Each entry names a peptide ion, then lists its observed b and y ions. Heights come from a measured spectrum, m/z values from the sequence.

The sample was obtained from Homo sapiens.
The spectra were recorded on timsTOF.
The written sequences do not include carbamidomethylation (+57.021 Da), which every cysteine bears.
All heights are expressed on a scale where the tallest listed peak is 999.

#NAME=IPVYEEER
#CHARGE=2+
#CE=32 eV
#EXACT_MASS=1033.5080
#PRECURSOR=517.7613
mz,Abund,Annotation
211.144,181,b2
304.162,554,y2
433.204,288,y3
602.318,294,b5
731.361,393,b6
824.378,999,y6
860.404,232,b7
921.431,243,y7

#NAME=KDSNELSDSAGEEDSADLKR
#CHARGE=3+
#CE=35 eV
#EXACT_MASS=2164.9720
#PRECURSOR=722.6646
mz,Abund,Annotation
344.169,798,b6²⁺
387.685,587,b7²⁺
445.199,245,b8²⁺
445.204,710,b4
467.235,999,y8²⁺
531.325,824,y4
560.267,938,y10²⁺
574.247,561,b5
602.362,911,y5
639.302,692,y12²⁺
687.331,727,b6
689.394,789,y6
739.300,184,b14²⁺
740.332,508,y14²⁺
774.363,412,b7
796.874,754,y15²⁺
804.421,614,y7
889.390,386,b8
918.416,648,y17²⁺
933.464,394,y8
961.932,543,y18²⁺
976.422,517,b9
1019.446,307,y19²⁺
1047.459,587,b10
1062.506,386,y9
1104.480,666,b11
1119.528,359,y10
1190.565,79,y11
1277.597,666,y12

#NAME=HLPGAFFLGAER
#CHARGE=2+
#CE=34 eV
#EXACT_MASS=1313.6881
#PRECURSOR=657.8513
mz,Abund,Annotation
251.150,382,b2
375.199,747,y3
405.224,634,b4
432.220,712,y4
476.262,278,b5
545.304,999,y5
692.373,478,y6
770.398,374,b7
883.482,96,b8
967.500,495,y9
1064.552,930,y10

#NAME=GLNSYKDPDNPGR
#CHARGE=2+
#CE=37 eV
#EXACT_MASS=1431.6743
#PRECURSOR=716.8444
mz,Abund,Annotation
443.236,999,y4
655.316,649,y6
663.346,427,b6
770.343,171,y7
778.373,683,b7
898.438,572,y8
1061.501,837,y9
1104.496,504,b10
1262.576,384,y11

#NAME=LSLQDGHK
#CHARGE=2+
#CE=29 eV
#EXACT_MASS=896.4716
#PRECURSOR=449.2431
mz,Abund,Annotation
284.172,745,y2
341.193,769,y3
456.220,516,y4
584.279,404,y5
614.314,389,b6
697.363,904,y6
784.395,999,y7

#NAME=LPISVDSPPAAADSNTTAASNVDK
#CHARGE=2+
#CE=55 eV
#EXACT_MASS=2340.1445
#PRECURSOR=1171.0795
mz,Abund,Annotation
211.144,842,b2
510.329,784,b5
562.283,883,y5
625.356,405,b6
633.320,182,y6
704.357,322,y7
712.388,999,b7
805.405,636,y8
906.453,512,y9
1048.567,347,b11
1629.771,339,y17

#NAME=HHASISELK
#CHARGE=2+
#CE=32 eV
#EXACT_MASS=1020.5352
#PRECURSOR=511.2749
mz,Abund,Annotation
260.197,500,y2
346.162,999,b3
476.271,589,y4
546.278,420,b5
589.356,500,y5
633.310,370,b6
676.388,559,y6
747.425,719,y7
762.353,539,b7
875.437,470,b8
884.484,100,y8